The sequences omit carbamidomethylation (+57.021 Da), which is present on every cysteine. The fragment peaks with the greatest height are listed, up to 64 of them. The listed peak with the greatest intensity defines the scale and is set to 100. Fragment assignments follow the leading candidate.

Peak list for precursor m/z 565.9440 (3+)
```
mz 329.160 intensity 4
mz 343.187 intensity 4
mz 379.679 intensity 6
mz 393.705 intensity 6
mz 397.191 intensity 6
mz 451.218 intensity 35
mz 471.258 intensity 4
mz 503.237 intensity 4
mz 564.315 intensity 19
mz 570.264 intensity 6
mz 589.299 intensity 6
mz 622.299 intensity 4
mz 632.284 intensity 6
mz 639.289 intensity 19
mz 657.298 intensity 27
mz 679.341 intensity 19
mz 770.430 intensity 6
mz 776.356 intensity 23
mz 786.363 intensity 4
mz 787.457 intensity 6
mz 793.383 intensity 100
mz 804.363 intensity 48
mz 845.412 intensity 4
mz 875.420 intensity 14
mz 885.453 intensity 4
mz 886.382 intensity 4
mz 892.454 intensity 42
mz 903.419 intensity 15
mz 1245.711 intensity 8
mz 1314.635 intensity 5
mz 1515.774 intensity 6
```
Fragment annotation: 657.298 [y5]; 804.363 [y6]; 903.419 [y7]; 793.383 [b7]; 397.191 [b7++]; 892.454 [b8]; 639.289 [y5-H2O]; 786.363 [y6-H2O]; 776.356 [b7-NH3]; 875.420 [b8-NH3]
First choice: YNATKSQVFDHETR, 60%
Neutral mass: 1694.810 Da

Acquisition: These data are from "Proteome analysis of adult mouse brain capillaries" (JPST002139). The sample analysed here came from Mus musculus. Sample conditions: time: adult. Cleaved with trypsin. Spectra from TripleTOF 5600.